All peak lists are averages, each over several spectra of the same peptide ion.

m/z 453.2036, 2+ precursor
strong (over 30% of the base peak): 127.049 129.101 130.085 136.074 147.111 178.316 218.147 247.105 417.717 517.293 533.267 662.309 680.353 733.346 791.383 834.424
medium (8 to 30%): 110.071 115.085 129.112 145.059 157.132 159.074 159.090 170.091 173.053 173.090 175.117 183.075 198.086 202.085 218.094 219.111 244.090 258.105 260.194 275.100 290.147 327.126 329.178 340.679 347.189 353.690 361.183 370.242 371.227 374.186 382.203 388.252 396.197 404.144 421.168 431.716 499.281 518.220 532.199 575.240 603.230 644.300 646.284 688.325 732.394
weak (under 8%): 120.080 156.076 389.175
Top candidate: GDAEWEAK
Confidence in the match: 99%
PTMs: none
Backbone bonds with an ion: 6 of 7
Order taken from the database: G1-D2
Assigned peaks:
147.111 → y1+ +K
218.147 → y2+ +A
347.189 → y3+ +E
533.267 → y4+ +W
662.309 → y5+ +E
733.346 → y6+ +A
173.053 → b2+ +GD
244.090 → b3+ +A
129.101 → y1-H2O+
130.085 → y1-NH3+
329.178 → y3-H2O+
644.300 → y5-H2O+
145.059 → a2+
159.090 → immonium W

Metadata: The biological source of the sample is Escherichia coli. Dissociation method: HCD.